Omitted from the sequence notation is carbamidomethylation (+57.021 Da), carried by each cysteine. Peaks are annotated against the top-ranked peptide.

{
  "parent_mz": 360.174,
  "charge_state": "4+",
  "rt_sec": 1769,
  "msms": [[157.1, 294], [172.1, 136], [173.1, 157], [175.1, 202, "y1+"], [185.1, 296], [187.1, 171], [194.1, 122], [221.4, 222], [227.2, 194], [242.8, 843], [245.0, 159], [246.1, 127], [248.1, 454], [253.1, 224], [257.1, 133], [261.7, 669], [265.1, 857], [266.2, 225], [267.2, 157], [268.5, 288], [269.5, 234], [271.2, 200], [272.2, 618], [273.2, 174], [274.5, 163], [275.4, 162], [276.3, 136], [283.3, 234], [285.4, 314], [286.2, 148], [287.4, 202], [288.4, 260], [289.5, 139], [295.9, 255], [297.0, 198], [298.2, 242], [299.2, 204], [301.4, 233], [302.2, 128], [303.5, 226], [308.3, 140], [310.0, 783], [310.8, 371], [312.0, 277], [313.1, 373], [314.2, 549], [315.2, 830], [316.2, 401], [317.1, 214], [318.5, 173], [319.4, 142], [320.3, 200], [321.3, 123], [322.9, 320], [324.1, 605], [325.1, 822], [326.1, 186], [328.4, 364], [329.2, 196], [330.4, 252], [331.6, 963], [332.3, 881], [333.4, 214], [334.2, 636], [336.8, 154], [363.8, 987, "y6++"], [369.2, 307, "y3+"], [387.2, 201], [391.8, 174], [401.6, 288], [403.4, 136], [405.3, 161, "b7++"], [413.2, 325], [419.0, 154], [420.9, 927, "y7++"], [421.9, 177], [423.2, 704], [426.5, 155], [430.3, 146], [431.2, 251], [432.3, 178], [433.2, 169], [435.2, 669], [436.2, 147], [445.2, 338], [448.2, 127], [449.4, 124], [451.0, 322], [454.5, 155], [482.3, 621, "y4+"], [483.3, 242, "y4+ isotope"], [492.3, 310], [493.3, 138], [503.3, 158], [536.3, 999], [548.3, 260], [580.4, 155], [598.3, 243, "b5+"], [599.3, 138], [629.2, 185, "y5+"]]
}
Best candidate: SLHEMNPM[+15.9949]LGHR [confident]
Elemental formula: C59H96N20O18S2; Calculated mass: 1436.6653 Da; Cleavages seen: 6 of 11; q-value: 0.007; Source protein: pyruvate, phosphate dikinase (TCDM_00696, V5BBD4); Residues: 680-691; Organism: Trypanosoma cruzi; Observed mass: 1436.667 Da; Order not fixed by the main ion series: S1-M5, G10-H11

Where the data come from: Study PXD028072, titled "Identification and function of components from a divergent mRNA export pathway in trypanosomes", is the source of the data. organism=Trypanosoma cruzi Dm28c. Conditions of this sample: strain: Dm28c; genotype: wild type. Proteolytic enzyme: trypsin. The instrument used was LTQ Orbitrap XL ETD. Fragments were measured at unit resolution, so match them within 0.5 m/z.